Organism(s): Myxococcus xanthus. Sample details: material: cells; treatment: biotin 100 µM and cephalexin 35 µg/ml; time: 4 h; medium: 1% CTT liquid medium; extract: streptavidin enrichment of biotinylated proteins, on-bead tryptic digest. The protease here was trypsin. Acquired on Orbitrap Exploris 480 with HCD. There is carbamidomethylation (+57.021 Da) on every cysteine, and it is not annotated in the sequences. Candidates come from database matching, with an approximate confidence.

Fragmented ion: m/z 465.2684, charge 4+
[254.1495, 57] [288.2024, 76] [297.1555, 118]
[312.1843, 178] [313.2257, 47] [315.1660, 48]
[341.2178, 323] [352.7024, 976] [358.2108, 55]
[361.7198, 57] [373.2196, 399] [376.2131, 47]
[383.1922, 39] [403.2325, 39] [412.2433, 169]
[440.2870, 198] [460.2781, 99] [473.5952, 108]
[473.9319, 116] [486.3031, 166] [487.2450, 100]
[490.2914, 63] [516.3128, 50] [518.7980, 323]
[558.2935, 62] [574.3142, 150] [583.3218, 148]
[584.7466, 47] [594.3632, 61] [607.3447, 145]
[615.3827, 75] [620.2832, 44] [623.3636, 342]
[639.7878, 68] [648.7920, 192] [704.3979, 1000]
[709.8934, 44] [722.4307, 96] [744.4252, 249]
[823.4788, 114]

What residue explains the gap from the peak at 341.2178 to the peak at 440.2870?
The peaks are 99.0692 apart, matching valine (V) with residue mass 99.0684.

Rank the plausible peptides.
* NLLVPGVEGGVTVHIPTR (99%)

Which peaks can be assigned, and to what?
[(254.1495, "int VPG"), (312.1843, "y5++"), (313.2257, "a3"), (315.1660, "int GGVT"), (341.2178, "b3"), (361.7198, "y6++"), (373.2196, "y3"), (383.1922, "int PGVE"), (412.2433, "y7++"), (440.2870, "b4"), (473.5952, "y14+++"), (473.9319, "y14+++ M+1"), (486.3031, "y4"), (490.2914, "y9++"), (518.7980, "y10++"), (574.3142, "y11-H2O++"), (583.3218, "y11++"), (594.3632, "b6"), (623.3636, "y5"), (709.8934, "y14++"), (722.4307, "y6"), (823.4788, "y7")]

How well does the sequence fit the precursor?
By calculation the m/z is 465.2691, which means an error of -1.5 ppm.

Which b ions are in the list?
b3, b4 and b6.